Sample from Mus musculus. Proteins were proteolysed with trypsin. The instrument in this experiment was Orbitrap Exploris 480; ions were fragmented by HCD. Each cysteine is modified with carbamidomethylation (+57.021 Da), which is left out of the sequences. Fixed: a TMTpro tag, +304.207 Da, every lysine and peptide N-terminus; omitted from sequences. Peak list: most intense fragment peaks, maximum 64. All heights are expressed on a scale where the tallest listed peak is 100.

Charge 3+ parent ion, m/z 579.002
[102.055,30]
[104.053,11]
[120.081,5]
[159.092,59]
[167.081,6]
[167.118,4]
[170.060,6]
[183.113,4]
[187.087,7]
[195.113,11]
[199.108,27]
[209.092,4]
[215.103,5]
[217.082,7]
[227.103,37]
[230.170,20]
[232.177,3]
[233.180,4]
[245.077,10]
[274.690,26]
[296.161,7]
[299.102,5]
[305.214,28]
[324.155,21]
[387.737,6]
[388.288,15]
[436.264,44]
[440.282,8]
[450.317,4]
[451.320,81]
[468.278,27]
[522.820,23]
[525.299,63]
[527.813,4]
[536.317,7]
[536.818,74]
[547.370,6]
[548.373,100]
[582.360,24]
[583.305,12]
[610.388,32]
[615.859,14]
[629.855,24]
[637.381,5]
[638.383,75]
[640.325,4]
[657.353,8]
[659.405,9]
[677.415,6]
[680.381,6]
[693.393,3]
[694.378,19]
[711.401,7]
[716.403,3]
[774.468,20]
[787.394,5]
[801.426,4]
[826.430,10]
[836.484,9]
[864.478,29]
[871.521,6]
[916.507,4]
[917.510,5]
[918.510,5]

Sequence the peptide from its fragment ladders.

The precursor m/z of 579.002 at charge 3+ translates to a neutral mass of 1733.984 Da.

Beginning at water plus a proton (19.018), read the y ions from the C-terminus:
y1 451.320: +432.302 = K(+304.21)
y2 548.373: +97.053 = P
y3 677.415: +129.042 = E
y4 774.468: +97.053 = P
y5 871.521: +97.053 = P
Intact peptide (MH+) less the final y ion: 863.47 = a gap (residues unknown)

b ladder as read from the N-terminus, with a proton (1.007) as the base:
b1 468.278: +467.271 = Y with the terminal +304.21
b2 525.299: +57.021 = G
b3 638.383: +113.084 = L/I
b5 864.478: +226.095 = a gap, perhaps E + P

The steps fix YGL[gap 226.095]PPEPK, where a mass stands for residues that they leave open. Leu and Ile weigh the same, so both are written L.

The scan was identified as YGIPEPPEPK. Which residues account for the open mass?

- PE: calculated 226.095, observed 226.095
The peptide's calculated mass is 1733.985 Da.

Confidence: firm, 99%
Fragment annotation:
  548.373 y2
  451.320 y1
  638.383 b3
  525.299 b2
  436.264 y5++
  227.103 PE internal
  610.388 a3
  102.055 E immonium
  864.478 b5
  305.214 tag ion
  199.108 PE-CO internal
  468.278 b1
  274.690 y2++
  324.155 PEP internal
  774.468 y4
  195.113 PP internal
  659.405 y3-H2O
  836.484 a5
  440.282 a1
  677.415 y3
  871.521 y5
  387.737 y4++
  209.092 PE-H2O internal
  167.118 PP-CO internal